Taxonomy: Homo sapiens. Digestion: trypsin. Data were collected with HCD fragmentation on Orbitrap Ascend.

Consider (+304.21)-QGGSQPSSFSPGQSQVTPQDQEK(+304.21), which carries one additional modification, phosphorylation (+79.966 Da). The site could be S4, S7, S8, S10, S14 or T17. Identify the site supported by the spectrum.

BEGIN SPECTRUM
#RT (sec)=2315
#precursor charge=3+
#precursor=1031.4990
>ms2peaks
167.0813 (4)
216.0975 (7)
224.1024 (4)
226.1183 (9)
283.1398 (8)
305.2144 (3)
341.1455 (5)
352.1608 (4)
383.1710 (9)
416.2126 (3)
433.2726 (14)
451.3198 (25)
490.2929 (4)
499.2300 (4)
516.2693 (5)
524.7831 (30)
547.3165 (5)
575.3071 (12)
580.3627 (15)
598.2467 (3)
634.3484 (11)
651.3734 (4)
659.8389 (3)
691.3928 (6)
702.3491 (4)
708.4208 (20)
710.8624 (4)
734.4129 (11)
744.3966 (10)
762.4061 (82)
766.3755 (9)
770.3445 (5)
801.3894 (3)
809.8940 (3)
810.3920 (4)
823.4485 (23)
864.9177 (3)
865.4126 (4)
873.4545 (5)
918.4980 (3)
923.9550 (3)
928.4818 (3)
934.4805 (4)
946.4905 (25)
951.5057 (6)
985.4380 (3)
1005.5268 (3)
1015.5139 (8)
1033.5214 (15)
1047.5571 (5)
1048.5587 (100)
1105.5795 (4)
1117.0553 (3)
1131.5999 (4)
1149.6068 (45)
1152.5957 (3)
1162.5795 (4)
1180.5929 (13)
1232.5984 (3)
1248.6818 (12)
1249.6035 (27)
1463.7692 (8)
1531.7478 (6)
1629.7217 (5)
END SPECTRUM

For b8 at 1033.5214 and b9 at 1180.5929, S10 gives a match and placement on S8 gives none. The fragment evidence, b7 at 946.4905, b8 at 1033.5214 and b9 at 1180.5929, agrees with S10 but not with S7. y13++ at 873.4545, y10 at 1463.7692 and b13 at 1629.7217 can be matched with the modification on S10, but not with it on S14. Localized to S10: (+304.21)-QGGSQPSSFS(+79.97)PGQSQVTPQDQEK(+304.21).

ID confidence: 0.99
Peaks accounted for:
1048.5587 → y6
762.4061 → b5
1149.6068 → y7
524.7831 → y6++
1249.6035 → b10-H3PO4
946.4905 → b7
451.3198 → y1
823.4485 → y4
708.4208 → y3
1033.5214 → b8
580.3627 → y2
433.2726 → b1
1180.5929 → b9
1248.6818 → y8
575.3071 → y7++
634.3484 → b4
734.4129 → a5
744.3966 → b5-H2O
226.1183 → int. QP
283.1398 → int. PGQ
1015.5139 → b8-H2O
1463.7692 → y10
216.0975 → int. SQ
691.3928 → y3-NH3
951.5057 → y5
1531.7478 → b13-H3PO4
341.1455 → int. PQD
873.4545 → y13++
516.2693 → y6-NH3++
1629.7217 → b13
547.3165 → b3
1162.5795 → b9-H2O
1131.5999 → y7-H2O
934.4805 → y5-NH3
490.2929 → b2
598.2467 → int. PQDQE
305.2144 → intact tag
928.4818 → b7-H2O
918.4980 → a7
1152.5957 → a9
1117.0553 → y18-H3PO4++
416.2126 → int. SQVT
1005.5268 → a8